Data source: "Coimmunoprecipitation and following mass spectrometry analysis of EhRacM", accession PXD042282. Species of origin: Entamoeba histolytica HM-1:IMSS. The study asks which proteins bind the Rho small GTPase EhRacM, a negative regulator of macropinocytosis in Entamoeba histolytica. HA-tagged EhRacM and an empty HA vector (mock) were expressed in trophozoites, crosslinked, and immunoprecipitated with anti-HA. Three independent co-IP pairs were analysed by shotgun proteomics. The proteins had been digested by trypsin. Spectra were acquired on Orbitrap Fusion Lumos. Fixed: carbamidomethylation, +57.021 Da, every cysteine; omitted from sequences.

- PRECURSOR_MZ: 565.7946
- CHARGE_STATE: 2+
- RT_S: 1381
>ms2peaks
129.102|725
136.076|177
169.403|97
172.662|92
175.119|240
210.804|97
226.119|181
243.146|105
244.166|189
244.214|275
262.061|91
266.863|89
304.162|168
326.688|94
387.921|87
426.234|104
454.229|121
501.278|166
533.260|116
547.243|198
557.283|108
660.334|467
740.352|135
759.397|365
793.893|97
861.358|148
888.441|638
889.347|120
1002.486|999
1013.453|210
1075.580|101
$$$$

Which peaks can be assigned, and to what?
175.119 [y1]; 304.162 [y2]; 547.243 [y4]; 660.334 [y5]; 759.397 [y6]; 888.441 [y7]; 1002.486 [y8]; 243.146 [b2]; 226.119 [b2-NH3]; 454.229 [b4-NH3]; 557.283 [parent-NH3++]

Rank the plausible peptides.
{"KNEVLNEER": "99%"}